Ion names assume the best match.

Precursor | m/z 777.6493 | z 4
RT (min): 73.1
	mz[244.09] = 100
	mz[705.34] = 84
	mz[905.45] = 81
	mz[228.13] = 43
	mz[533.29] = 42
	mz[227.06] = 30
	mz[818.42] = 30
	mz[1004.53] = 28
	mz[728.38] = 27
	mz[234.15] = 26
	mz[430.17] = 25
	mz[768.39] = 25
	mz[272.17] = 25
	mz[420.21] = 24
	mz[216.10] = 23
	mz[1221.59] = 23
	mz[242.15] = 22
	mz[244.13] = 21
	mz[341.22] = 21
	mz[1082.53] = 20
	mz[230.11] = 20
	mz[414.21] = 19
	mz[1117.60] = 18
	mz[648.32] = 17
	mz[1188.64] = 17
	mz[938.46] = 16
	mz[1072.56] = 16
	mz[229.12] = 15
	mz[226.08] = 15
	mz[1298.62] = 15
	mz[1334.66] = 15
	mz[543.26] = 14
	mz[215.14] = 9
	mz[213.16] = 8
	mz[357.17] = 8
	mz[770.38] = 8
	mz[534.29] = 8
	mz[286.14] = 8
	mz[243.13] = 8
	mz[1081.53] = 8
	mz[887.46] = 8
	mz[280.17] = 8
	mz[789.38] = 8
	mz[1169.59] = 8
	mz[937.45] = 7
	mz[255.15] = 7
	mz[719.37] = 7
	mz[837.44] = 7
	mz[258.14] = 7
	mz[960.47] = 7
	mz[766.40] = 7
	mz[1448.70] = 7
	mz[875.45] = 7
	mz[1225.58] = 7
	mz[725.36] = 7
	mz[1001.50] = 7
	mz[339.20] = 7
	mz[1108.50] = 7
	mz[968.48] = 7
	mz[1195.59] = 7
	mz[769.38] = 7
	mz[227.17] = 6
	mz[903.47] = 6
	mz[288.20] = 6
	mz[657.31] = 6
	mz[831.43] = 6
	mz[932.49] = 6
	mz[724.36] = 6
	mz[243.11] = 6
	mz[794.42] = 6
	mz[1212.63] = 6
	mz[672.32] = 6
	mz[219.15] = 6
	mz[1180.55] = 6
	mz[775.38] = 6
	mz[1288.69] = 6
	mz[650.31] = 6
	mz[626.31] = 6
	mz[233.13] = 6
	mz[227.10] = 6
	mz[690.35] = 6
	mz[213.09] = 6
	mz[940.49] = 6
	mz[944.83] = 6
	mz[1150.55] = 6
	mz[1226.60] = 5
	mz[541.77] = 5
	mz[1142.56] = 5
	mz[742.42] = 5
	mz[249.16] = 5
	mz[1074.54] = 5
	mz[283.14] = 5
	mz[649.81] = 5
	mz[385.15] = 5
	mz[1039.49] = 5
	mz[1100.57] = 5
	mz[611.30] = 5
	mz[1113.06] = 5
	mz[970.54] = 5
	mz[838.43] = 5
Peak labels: 234.15 [y(2)] | 420.21 [y(4)] | 533.29 [y(5)] | 648.32 [y(6)] | 705.34 [y(7)] | 818.42 [y(8)] | 905.45 [y(9)] | 1004.53 [y(10)] | 1117.60 [y(11)] | 1188.64 [y(12)] | 1113.06 [y(22) 2+] | 1169.59 [y(23) 2+] | 244.09 [b(2)] | 430.17 [b(3)] | 543.26 [b(4)] | 657.31 [b(5)] | 770.38 [b(6)] | 960.47 [b(17) 2+] | 258.14 [y(5)-H2O 2+] | 887.46 [y(9)-H2O] | 1100.57 [y(11)-NH3] | 226.08 [b(2)-H2O] | 227.06 [b(2)-NH3] | 1180.55 [b(10)-H2O] | 690.35 [b(12)-H2O 2+] | 216.10 [a(2)] | 213.16 [internal LV] | 227.17 [internal II] | 228.13 [internal LN] | 229.12 [internal ID] | 286.14 [internal LGD] | 341.22 [internal LNI]
Hits: {"DQWLNIIDEAKADHGNVALVSLGDLGESK": 0.99}
Chemical formula: C135H215N37O47
Theoretical neutral mass: 3106.5571 Da
Share of listed intensity explained: 55%
Bonds covered: 16 of 28
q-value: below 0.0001
Organism: Phaeodactylum tricornutum
Neutral mass: 3106.568 Da

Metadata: This sample is of Phaeodactylum tricornutum origin. Protein cleavage by trypsin. The peptides were measured on Q Exactive Plus.